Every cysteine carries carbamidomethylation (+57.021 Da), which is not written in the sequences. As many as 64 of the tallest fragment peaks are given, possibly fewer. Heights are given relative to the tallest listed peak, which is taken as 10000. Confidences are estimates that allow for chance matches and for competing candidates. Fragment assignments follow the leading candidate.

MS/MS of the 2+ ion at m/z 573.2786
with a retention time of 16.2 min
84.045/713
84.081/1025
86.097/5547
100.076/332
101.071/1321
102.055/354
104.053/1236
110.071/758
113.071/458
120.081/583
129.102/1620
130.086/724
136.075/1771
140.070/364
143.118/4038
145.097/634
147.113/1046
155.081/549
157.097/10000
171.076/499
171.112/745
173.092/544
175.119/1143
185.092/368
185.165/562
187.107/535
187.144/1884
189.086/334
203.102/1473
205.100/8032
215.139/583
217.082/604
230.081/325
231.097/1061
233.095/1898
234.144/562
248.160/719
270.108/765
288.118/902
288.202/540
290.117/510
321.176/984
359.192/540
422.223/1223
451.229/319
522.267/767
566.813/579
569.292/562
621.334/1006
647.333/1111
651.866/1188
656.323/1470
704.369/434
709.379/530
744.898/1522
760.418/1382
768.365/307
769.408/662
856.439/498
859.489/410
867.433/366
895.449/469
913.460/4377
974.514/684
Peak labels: 147.113 = y1, 234.144 = y2, 321.176 = y3, 422.223 = y4, 569.292 = y5, 656.323 = y6, 769.408 = y7, 856.439 = y8, 913.460 = y9, 233.095 = b2, 290.117 = b3, 129.102 = y1-H2O, 130.086 = y1-NH3, 895.449 = y9-H2O, 205.100 = a2, 84.081 = Imm-K-NH3, 86.097 = Imm-L/I, 104.053 = Imm-M, 120.081 = Imm-F
Top candidate: TMGSLSFTSSK, probability 99%
Mods: none | Calculated mass: 1144.5434 Da | Mass error: -0.7 ppm | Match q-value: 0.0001 | From protein: 4-aminobutyrate aminotransferase (COPRO5265_1072, B5Y9D6) | Position in protein: 153-163 | Order taken from the database: T1-M2
Probable second peptide in the scan: TDYM(ox)VAFER (2+, m/z 574.26): 175.119 = y1, 217.082 = b2, 451.229 = y3, 522.267 = y4, 621.334 = y5, 768.365 = y6

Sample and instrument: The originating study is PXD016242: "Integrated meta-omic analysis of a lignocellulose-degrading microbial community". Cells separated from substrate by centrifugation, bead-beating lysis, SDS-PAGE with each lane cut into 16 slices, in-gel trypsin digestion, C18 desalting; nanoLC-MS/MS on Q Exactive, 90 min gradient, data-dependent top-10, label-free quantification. Experimental condition: organism: SEM1b microbial consortium (Ruminiclostridium thermocellum, Coprothermobacter proteolyticus, Methanothermobacter thermautotrophicus and others); material: cells from culture; medium: spruce cellulose medium; time: 18 h. Cleaved with trypsin. Measured on Q Exactive (HCD).